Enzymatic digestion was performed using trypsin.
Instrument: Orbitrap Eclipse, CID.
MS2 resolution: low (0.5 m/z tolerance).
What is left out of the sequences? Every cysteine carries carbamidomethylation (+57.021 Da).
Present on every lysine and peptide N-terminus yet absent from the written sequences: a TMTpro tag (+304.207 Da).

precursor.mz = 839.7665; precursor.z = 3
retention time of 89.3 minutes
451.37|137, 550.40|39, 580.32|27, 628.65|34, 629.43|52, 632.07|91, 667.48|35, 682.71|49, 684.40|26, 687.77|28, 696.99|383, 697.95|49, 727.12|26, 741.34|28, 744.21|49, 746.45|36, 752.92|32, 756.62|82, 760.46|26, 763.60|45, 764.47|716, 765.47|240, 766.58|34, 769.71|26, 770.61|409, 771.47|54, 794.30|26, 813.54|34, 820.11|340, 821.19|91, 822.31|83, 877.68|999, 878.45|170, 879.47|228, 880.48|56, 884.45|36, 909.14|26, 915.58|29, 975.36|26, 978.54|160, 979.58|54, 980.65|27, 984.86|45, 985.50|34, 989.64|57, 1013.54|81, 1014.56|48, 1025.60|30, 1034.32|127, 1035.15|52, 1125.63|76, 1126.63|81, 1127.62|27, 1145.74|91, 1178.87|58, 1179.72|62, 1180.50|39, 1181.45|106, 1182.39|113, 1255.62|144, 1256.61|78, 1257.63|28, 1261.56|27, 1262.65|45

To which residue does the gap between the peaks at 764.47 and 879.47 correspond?
Gap: 115.00 | Match: aspartate (D) | Residue mass: 115.03

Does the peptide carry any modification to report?
No modifications to list.

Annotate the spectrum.
451.37: y(1), 580.32: y(2), 632.07: y(8)++, 667.48: y(3), 696.99: b(9)++, 746.45: y(4)-H2O, 752.92: y(10)++, 764.47: y(4), 765.47: y(4) M+1, 770.61: b(10)++, 813.54: b(4), 820.11: b(11)++, 877.68: b(12)++, 879.47: y(5), 880.48: y(5) M+1, 884.45: b(5), 978.54: y(6), 979.58: y(6) M+1, 1013.54: b(6), 1014.56: b(6) M+1, 1034.32: b(15)++ or y(15)-NH3++, 1125.63: y(7), 1126.63: b(7), 1127.62: b(7) M+1, 1255.62: b(8), 1256.61: b(8) M+1, 1262.65: y(8)

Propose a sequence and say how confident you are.
EFTMAEIEHFVDPSEK
Confidence: almost certain

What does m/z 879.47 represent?
It is y(5) at m/z 879.47: the last 5 residues (DPSEK), charge 1+.

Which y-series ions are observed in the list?
y1, y2, y3, y4, y5, y6, y7, y8 and y10.